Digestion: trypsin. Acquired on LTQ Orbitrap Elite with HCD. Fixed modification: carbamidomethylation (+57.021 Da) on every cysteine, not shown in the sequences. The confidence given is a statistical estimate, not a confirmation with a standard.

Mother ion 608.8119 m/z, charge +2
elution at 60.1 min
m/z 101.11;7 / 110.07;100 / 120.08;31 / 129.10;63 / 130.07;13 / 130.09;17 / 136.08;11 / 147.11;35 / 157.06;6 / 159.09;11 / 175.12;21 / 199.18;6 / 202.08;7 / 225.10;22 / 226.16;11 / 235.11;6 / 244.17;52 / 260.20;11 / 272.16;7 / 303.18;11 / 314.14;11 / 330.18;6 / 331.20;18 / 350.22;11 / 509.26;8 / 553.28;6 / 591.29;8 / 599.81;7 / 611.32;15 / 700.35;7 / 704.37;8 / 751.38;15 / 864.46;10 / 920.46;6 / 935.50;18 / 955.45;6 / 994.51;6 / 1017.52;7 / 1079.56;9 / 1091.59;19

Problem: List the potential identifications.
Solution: HSNTIFWSPK
Posterior probability: 0.99

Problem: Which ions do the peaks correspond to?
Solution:
* 110.07 = Imm-H
* 129.10 = y1-18
* 244.17 = y2
* 147.11 = y1
* 120.08 = Imm-F
* 225.10 = b2
* 331.20 = y3
* 130.09 = y1-17
* 159.09 = Imm-W
* 226.16 = y2-18
* 1079.56 = y9
* 202.08 = internal-SN
* 599.81 = parent-18^2
* 700.35 = b6
* 101.11 = Imm-K
* 553.28 = b5
* 955.45 = b8-18

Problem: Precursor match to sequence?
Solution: Error +4.6 ppm vs. calculated m/z 608.8091.

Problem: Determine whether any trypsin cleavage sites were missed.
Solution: None.

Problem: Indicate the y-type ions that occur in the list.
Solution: y1, y2, y3 and y9.